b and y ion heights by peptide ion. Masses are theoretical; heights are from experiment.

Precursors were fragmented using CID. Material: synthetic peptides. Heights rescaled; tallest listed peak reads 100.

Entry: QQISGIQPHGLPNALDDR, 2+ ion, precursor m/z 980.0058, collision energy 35
290.146|8 y2
602.807|4 y11++
751.889|8 y14++
755.405|8 b7
795.405|17 y15++
800.390|67 y7
851.947|12 y16++
852.457|8 b8
913.474|8 y8
915.977|12 y17++
970.495|92 y9
1107.554|4 y10
1159.622|17 b11
1204.607|100 y11
1332.666|17 y12
1589.803|8 y15
1669.866|8 b16
1784.893|8 b17

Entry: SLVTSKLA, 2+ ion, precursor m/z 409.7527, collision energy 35
201.123|49 b2
203.139|4 y2
300.192|30 b3
309.695|14 y6++
331.234|4 y3
365.229|13 b7++
366.237|3 y7++
401.239|45 b4
418.266|9 y4
488.271|2 b5
519.314|58 y5
616.366|6 b6
618.382|100 y6
729.451|16 b7

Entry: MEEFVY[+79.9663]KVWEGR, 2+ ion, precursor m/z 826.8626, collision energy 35
232.140|5 y2
261.090|6 b2
361.183|17 y3
387.716|10 y6++
390.133|15 b3
504.201|3 b7++
509.231|15 y7++
537.201|12 b4
547.262|68 y4
553.735|3 b8++
558.766|5 y8++
632.300|46 y9++
636.270|8 b5
646.331|35 y5
696.821|39 y10++
711.296|7 b10++
739.807|9 b11++
761.342|15 y11++
774.426|38 y6
879.299|11 b6
1007.394|8 b7
1017.455|100 y7
1106.463|38 b8
1116.524|48 y8
1263.592|25 y9
1292.542|18 b9
1392.635|6 y10
1421.585|21 b10
1478.606|6 b11
1521.677|1 y11

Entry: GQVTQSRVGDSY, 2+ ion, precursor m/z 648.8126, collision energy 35
186.087|8 b2
269.113|23 y2
285.156|22 b3
348.669|1 y6++
379.201|2 b7++
384.140|11 y3
386.203|15 b4
392.185|3 y7++
441.162|12 y4
456.215|13 y8++
457.246|12 b9++
506.738|4 y9++
514.262|43 b5
540.230|87 y5
556.273|31 y10++
558.276|77 b11++
601.294|19 b6
620.302|30 y11++
696.331|28 y6
757.395|83 b7
783.363|84 y7
856.464|74 b8
911.422|45 y8
913.485|29 b9
1012.469|100 y9
1028.512|38 b10
1111.538|38 y10
1115.544|6 b11

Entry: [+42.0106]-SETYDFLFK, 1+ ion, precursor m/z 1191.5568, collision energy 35
360.140|22 b3
407.265|18 y3
523.203|51 b4
554.334|59 y4
638.230|100 b5
669.361|15 y5
785.299|69 b6
832.424|9 y6
898.383|19 b7
933.472|11 y7
1045.451|8 b8
1062.514|2 y8

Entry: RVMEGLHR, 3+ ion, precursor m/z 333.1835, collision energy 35
156.593|29 y2++
175.119|20 y1
213.135|14 y3++
241.645|79 y4++
256.177|20 b2
258.634|5 b4++
287.144|8 b5++
306.167|4 y5++
312.178|100 y2
343.686|1 b6++
371.687|3 y6++
387.217|42 b3
412.216|10 b7++
421.221|11 y7++
425.262|15 y3
482.283|37 y4
516.260|39 b4
573.281|46 b5
611.326|7 y5
686.365|5 b6

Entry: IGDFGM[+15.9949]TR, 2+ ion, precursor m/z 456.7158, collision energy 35
171.113|25 b2
175.119|6 y1
276.167|13 y2
286.140|50 b3
314.150|4 y5++
371.663|26 y6++
400.174|13 y7++
423.202|12 y3
433.208|26 b4
480.223|100 y4
490.230|7 b5
627.292|73 y5
637.265|6 b6
738.313|2 b7
742.319|88 y6
799.340|88 y7

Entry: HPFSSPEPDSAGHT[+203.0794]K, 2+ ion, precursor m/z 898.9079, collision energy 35
451.240|3 y2
469.219|4 b4
508.238|2 y8++
556.251|12 b5
645.320|3 y4
653.304|2 b6
673.792|5 b13++
708.318|6 y12++
716.357|3 y5
782.347|24 b7
803.389|32 y6
825.855|10 b14++
830.378|68 y14++
994.427|19 b9
1015.469|15 y8
1081.458|3 b10
1152.496|4 b11
1209.517|3 b12
1241.564|15 y10
1328.596|8 y11
1346.576|1 b13
1415.629|16 y12
1562.697|100 y13
1659.750|3 y14

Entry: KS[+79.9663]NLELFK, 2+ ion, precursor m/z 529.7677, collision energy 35
268.658|1 y4++
294.181|64 y2
296.101|14 b2
325.200|4 y5++
383.181|2 b6++
407.265|100 y3
536.308|28 y4
649.392|23 y5
652.270|19 b5
763.435|77 y6
765.354|31 b6
912.423|37 b7
930.433|52 y7